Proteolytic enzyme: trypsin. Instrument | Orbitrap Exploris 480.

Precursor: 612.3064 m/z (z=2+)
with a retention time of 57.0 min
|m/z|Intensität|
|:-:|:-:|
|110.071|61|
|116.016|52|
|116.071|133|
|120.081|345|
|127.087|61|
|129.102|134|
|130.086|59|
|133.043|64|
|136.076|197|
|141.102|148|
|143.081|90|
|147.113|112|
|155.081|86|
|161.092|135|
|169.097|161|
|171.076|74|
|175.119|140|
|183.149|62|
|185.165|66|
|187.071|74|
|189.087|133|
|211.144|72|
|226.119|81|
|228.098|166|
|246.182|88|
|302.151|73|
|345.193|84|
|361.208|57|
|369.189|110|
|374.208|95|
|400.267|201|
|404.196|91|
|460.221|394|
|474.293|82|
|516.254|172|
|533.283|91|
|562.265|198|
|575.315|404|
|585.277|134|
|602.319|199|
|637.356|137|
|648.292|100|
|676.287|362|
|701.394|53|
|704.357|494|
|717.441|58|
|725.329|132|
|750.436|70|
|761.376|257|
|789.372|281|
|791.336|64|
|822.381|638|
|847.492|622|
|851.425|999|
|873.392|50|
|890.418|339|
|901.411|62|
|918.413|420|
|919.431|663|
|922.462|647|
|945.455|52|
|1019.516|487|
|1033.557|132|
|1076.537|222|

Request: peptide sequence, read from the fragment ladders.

The precursor appears at m/z 612.3064 with charge 2+; its neutral mass is 1222.598 Da.

From a start of water plus a proton (19.018), the y ions read from the C-terminal end:
y1 175.119: +156.101 = R
y? 575.315: +400.196 = an unresolved gap
y? 704.357: +129.042 = E
y? 851.425: +147.068 = F
y? 922.462: +71.037 = A
y? 1019.516: +97.054 = P
y? 1076.537: +57.021 = G
From the final y ion to the whole peptide (MH+): 147.07 = F

Partial sequence: FGPAFE{400.196}R.

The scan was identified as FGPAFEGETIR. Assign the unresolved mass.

400.196: GETI, 400.196 by calculation
Calculated mass 1222.598 Da; observed 1222.598 Da.

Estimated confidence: 99%
Fragment assignments:
- imm(F), 120.08
- y1, 175.12
- internal GPA, 226.12
- b3, 302.15
- y5, 575.32
- y6, 704.36
- y7, 851.43
- y8, 922.46
- y9, 1019.52
- y10, 1076.54